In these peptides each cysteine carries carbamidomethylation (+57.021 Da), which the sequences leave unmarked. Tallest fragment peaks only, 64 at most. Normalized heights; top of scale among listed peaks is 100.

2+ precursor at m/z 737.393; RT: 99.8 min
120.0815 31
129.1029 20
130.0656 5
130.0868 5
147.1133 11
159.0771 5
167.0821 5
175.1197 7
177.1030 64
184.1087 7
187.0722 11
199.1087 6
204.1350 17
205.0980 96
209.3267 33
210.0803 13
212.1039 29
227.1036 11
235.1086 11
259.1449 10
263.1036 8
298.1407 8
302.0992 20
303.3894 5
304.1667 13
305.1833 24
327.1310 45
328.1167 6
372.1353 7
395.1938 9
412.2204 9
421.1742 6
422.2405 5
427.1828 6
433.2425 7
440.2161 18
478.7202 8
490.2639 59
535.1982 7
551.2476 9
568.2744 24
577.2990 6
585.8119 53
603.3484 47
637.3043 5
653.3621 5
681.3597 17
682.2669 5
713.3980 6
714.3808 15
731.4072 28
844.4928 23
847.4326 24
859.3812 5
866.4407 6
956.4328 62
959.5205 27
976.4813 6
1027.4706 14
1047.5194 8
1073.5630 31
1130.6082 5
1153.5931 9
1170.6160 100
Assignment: GFVPNDLQIGQTGK (0.99)
Mods: none | Intensity explained: 69% | Peptide ends: one end was not made by the enzyme | Order not shown by the fragments: G1-F2
Explained peaks:
  120.0815 imm(F)
  129.1029 y1-H2O
  130.0868 y1-NH3
  147.1133 y1
  159.0771 internal TG
  177.1030 a2
  184.1087 internal PN-CO
  204.1350 y2
  205.0980 b2
  212.1039 internal PN
  304.1667 b3
  305.1833 y3
  327.1310 internal PND
  433.2425 y4
  440.2161 internal PNDL
  490.2639 y5
  568.2744 internal PNDLQ
  577.2990 y11-NH3²⁺
  585.8119 y11²⁺
  603.3484 y6
  681.3597 internal PNDLQI
  713.3980 y7-H2O
  714.3808 y7-NH3
  731.4072 y7
  844.4928 y8
  959.5205 y9
  1073.5630 y10
  1153.5931 y11-NH3
  1170.6160 y11

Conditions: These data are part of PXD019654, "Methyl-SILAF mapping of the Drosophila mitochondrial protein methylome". Sample from Drosophila melanogaster. Peptides were generated by digestion with trypsin. Ion dissociation was performed by HCD.